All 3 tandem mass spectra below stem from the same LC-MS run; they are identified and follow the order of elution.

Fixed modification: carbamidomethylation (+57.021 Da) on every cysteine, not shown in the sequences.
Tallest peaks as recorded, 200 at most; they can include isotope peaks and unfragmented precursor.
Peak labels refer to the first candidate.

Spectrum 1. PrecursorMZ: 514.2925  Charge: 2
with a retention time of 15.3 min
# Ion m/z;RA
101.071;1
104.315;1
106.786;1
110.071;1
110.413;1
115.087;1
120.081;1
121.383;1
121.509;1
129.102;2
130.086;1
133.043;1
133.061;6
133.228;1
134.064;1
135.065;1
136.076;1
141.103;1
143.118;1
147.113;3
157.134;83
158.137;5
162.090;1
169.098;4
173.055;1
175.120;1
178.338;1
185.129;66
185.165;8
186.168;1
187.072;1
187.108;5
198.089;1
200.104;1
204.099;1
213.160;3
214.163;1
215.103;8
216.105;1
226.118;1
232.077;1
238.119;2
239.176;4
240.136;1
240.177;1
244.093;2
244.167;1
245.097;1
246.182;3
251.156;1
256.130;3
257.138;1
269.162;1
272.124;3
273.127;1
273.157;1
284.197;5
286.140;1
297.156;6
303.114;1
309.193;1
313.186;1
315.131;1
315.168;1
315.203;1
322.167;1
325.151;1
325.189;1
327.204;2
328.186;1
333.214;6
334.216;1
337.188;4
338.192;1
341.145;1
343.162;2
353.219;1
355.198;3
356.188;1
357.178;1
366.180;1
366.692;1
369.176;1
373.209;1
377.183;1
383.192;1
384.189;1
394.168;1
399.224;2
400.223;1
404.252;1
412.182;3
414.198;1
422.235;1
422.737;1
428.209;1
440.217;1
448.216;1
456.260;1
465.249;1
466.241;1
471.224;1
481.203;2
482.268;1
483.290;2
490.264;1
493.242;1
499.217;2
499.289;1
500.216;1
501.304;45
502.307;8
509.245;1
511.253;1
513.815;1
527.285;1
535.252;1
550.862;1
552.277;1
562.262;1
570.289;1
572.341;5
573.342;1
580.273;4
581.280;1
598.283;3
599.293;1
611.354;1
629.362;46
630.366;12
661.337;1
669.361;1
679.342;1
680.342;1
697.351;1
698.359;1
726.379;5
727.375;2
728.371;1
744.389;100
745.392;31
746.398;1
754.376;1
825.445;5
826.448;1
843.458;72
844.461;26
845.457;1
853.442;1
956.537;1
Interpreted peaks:
129.102,y1-H2O
130.086,y1-NH3
141.103,int(AP-CO)
147.113,y1
157.134,a2
158.137,a2 iso1
169.098,int(AP)
173.055,int(DG)
185.129,b2
185.165,int(LV-CO)
186.168,int(LV-CO) iso1
187.108,int(SV)
213.160,int(LV)
214.163,int(LV) iso1
215.103,int(VD)
216.105,int(VD) iso1
226.118,int(GAP)
238.119,int(PAS-H2O)
240.136,int(APA)
244.093,int(DGA)
245.097,int(DGA) iso1
246.182,y2
251.156,y5²⁺
256.130,int(PAS)
272.124,int(VDG)
273.127,int(VDG) iso1
284.197,b3
297.156,int(GAPA)
315.203,y3-H2O
328.186,int(LVD)
333.214,y3
334.216,y3 iso1
341.145,int(DGAP)
343.162,int(VDGA)
355.198,int(PASV)
399.224,b4
400.223,b4 iso1
404.252,y4
422.235,y9²⁺
422.737,y9²⁺ iso1
483.290,y5-H2O
499.289,a6
501.304,y5
502.307,y5 iso1
527.285,b6
572.341,y6
573.342,y6 iso1
611.354,y7-H2O
629.362,y7
630.366,y7 iso1
726.379,y8-H2O
744.389,y8
745.392,y8 iso1
746.398,y8 iso2
825.445,y9-H2O
826.448,y9-H2O iso1
843.458,y9
844.461,y9 iso1
845.457,y9 iso2
956.537,y10
Peptide: ALVDGAPASVK (almost certain)
From protein: Large ribosomal subunit protein bL12 (rplL, Q9KV31)
Neutral mass: 1026.570 Da
Stretches of unproven order: none

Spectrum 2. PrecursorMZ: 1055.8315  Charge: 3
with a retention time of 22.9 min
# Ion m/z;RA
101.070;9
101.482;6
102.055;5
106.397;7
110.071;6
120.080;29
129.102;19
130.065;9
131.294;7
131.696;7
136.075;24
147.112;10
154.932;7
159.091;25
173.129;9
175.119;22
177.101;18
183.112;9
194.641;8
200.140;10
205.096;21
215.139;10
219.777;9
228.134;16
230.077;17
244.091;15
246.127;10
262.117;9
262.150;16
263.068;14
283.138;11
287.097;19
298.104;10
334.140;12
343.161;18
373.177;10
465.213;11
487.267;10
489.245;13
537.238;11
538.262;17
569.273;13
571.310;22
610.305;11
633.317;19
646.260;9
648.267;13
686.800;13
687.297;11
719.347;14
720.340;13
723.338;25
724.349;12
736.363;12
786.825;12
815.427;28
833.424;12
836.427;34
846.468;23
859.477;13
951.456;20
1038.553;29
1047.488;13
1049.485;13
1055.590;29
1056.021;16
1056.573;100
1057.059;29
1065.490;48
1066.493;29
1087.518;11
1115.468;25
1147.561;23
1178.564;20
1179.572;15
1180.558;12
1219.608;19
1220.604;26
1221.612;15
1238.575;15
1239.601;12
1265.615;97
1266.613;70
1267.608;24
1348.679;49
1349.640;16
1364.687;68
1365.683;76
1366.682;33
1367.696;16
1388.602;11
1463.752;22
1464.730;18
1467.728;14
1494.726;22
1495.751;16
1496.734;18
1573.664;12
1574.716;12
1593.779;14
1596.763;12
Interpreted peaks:
101.070,imm Q
102.055,imm E
110.071,imm H
120.080,imm F
129.102,y1-H2O
136.075,imm Y
147.112,y1
159.091,imm W
228.134,int(VGA)
373.177,y3-NH3
465.213,b8²⁺
610.305,y11²⁺
633.317,y5
686.800,b12²⁺
687.297,b12²⁺ iso1
719.347,y13²⁺
786.825,b14²⁺
859.477,y7
1115.468,b10
1219.608,y11
1220.604,y11 iso1
1221.612,y11 iso2
1348.679,y12-H2O
1349.640,y12-NH3
1494.726,y14
1593.779,y15
Peptide: NGNIYTHEGEWAAEVGAFGSTDLLKDQDK (highly likely)
From protein: Outer membrane protein (ompV, A0A655WJJ8)
Neutral mass: 3164.473 Da
Stretches of unproven order: N1-E8, G9-E10, W11-A12, A13-E14, A17-F18, G19-D22, K25-D28
Probably mixed in: GFEADQVVSINDLGQFESR/2 at m/z 1056.00, with y1 175.119, b2 205.096, y2 262.150, b3 334.140, y4 538.262, y6 723.338, y9 1065.490, y10 1178.564

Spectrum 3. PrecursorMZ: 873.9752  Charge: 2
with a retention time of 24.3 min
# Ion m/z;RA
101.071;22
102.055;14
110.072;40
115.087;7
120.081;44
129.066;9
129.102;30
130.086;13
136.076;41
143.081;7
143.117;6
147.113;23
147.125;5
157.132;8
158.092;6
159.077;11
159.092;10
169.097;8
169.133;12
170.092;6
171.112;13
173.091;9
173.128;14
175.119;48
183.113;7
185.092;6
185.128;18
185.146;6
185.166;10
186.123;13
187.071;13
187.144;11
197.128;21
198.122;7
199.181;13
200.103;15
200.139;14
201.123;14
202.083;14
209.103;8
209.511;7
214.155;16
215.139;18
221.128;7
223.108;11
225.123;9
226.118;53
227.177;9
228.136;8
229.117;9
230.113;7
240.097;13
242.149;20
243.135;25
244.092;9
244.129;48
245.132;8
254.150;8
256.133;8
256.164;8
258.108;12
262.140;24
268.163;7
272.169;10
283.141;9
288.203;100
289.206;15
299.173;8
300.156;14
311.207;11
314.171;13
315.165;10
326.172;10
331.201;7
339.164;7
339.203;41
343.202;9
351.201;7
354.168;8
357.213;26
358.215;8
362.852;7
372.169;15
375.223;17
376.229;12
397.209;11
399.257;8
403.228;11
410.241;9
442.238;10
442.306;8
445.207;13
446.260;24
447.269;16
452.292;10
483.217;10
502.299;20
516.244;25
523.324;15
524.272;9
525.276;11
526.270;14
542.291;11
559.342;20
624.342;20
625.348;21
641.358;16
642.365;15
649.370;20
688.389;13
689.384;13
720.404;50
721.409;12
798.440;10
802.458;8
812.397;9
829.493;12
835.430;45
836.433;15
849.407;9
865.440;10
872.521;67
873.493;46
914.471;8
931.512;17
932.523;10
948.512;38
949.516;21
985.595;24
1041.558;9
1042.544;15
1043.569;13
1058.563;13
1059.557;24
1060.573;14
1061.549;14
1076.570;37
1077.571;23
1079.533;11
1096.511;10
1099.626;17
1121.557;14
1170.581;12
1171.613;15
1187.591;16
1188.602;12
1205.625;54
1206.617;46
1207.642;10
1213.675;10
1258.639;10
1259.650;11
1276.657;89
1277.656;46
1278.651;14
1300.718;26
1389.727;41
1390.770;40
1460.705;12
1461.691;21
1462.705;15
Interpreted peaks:
102.055,imm E
120.081,imm F
143.117,a2
158.092,y1-NH3
171.112,b2
175.119,y1
288.203,y2
289.206,y2 iso1
300.156,b3
502.299,y4
516.244,b5-H2O
865.440,prec-NH3²⁺
985.595,y9
1099.626,y10
1213.675,y11
1300.718,y12
Peptide: LGEFSNNIGSILDVIR (highly likely)
From protein: Methyl-accepting chemotaxis protein (VC_A1034, Q9KKR7)
Neutral mass: 1745.936 Da
Stretches of unproven order: L1-G2, I8-L12, D13-V14
Probably mixed in: AATILAEQLDAFVDLR/2 at m/z 873.47, with b2 143.081, b3 244.129, b4 357.213, y3 403.228, y5 649.370, y6 720.404, y7 835.430, y8 948.512, y9 1076.570, y11 1276.657, y12 1389.727

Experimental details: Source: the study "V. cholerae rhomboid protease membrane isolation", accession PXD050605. The specimen is from Vibrio cholerae O1 biovar El Tor str. N16961. Membrane fractions of Vibrio cholerae wild type, a glpG deletion mutant and an rssP insertion mutant were compared by label-free proteomics. The aim was to find proteins that need the rhomboid proteases GlpG or RssP for membrane localization. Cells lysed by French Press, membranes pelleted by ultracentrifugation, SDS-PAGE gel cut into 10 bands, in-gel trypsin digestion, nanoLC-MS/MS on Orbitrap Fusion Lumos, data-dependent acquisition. Sample conditions: strain: N16961; material: membrane fraction; fraction: gel band 10. Protease: trypsin. Mass spectrometer: Orbitrap Fusion Lumos.